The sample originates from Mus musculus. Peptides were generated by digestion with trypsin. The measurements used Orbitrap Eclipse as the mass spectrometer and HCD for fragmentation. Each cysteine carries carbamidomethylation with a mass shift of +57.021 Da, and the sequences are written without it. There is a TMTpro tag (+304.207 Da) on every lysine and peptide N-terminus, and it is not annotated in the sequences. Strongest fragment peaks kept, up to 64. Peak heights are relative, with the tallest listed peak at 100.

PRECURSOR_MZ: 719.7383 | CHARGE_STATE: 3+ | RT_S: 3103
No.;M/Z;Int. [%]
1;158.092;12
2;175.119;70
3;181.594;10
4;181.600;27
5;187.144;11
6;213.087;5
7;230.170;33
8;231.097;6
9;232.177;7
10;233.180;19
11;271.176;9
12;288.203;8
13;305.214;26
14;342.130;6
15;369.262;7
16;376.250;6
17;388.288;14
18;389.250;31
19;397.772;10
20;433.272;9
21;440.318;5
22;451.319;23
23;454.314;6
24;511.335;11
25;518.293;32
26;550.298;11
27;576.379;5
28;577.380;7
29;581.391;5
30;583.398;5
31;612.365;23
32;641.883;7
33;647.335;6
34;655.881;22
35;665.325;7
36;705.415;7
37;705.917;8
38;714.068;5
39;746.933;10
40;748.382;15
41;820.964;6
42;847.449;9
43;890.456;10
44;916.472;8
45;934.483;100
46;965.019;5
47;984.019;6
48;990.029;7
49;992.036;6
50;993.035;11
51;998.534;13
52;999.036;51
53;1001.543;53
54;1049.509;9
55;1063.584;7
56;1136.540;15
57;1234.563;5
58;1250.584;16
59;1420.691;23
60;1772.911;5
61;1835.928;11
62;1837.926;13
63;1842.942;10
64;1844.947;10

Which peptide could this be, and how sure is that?
KGLNSDSVTEETLR, very strong, 99%

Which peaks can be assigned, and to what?
* 934.48 = y8+
* 175.12 = y1+
* 518.29 = y4+
* 389.25 = y3+
* 305.21 = whole tag
* 612.37 = b6++
* 1420.69 = y13+
* 655.88 = b7++
* 1250.58 = y11+
* 1136.54 = y10+
* 748.38 = y6+
* 158.09 = y1-NH3+
* 511.34 = b4++
* 397.77 = b2++
* 746.93 = b9-H2O++
* 847.45 = y7+
* 1049.51 = y9+
* 271.18 = y2-NH3+
* 916.47 = y8-H2O+
* 288.20 = y2+
* 705.92 = b8++ 13C
* 705.42 = b8++
* 369.26 = b1++
* 647.34 = y5+
* 454.31 = b3++
* 231.10 = int(TE)
* 213.09 = int(TE-H2O)
* 714.07 = prec-NH3+++

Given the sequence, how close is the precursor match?
Against the calculated m/z of 719.7384, the error is -0.2 ppm.

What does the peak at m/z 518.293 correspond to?
The ion observed at m/z 518.293 is y4+. It represents the last 4 residues (ETLR), charge 1+.